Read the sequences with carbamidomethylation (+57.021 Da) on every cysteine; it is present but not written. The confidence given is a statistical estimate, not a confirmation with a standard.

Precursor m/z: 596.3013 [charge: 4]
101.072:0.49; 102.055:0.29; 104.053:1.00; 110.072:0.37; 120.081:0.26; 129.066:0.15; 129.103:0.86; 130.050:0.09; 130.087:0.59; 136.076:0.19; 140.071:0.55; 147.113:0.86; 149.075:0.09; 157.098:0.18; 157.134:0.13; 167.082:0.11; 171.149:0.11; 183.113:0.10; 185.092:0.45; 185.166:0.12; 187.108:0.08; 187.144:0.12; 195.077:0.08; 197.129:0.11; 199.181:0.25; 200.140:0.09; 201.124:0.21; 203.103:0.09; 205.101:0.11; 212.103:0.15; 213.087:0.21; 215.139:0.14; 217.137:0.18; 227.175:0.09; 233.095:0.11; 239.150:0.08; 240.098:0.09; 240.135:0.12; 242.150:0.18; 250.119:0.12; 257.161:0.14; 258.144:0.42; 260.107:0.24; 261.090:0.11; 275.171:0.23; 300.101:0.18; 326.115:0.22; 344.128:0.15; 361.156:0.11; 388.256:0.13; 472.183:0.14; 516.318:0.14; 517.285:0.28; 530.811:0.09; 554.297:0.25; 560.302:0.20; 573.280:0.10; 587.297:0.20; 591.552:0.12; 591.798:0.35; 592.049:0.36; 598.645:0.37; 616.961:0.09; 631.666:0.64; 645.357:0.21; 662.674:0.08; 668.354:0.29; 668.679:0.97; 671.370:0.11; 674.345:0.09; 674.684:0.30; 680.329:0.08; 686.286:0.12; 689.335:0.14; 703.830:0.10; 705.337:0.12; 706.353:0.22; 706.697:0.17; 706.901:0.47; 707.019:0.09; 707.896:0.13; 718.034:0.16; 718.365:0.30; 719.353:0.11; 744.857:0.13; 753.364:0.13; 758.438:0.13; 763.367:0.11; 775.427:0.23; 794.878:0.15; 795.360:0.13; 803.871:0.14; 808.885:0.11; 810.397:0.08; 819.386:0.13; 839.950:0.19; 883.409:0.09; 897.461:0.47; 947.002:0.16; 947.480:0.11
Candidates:
* QTMQ[+0.9840]VDEHARPQTTLEQLQK: 80%
* QTMQVDEHARPQTTLEQLQK as its M+1 isotope: 10%
* Q[+0.9840]TMQVDEHARPQTTLEQLQK: 5%
Protein match: 3-ketoacyl-CoA thiolase, mitochondrial (ACAA2, P42765) | Protein's organism: Homo sapiens | Observed mass: 2381.176 Da
Ion assignments, assuming the first:
immonium M	104.053
y1	147.113
y1-H2O	129.103
y16+++	631.666
y1-NH3	130.087
a1	101.072
y12++	706.901
y15++	897.461
internal TT-H2O	185.092
y2-NH3	258.144
immonium H	110.072
y15+++	598.645
precursor-NH3++++	592.049
precursor-H2O++++	591.798
y18+++	718.365
y17+++	674.684
immonium E	102.055
y13+++	517.285
y2	275.171
y13++	775.427
y5	645.357
b2-NH3	213.087
y14+++	560.302
y14++	839.950
internal QL	242.150
y16++	947.002
b3-NH3	344.128
b2-H2O	212.103
b14-H2O++	803.871
b4-H2O	472.183
internal TL	215.139
y2-H2O	257.161
y4	516.318
y6	758.438
y3	388.256
b6-H2O	686.286
internal TL-CO	187.144
internal TM	233.095
internal TL-H2O	197.129
b3	361.156
y11++	671.370
internal TM-CO	205.101
internal MQ[+0.9840]	261.090
internal TT	203.103

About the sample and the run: The sample is from Homo sapiens. Recorded for this sample: method: Q Exactive, LC-MS/MS. Digest: trypsin. MS2 fragmentation method: HCD.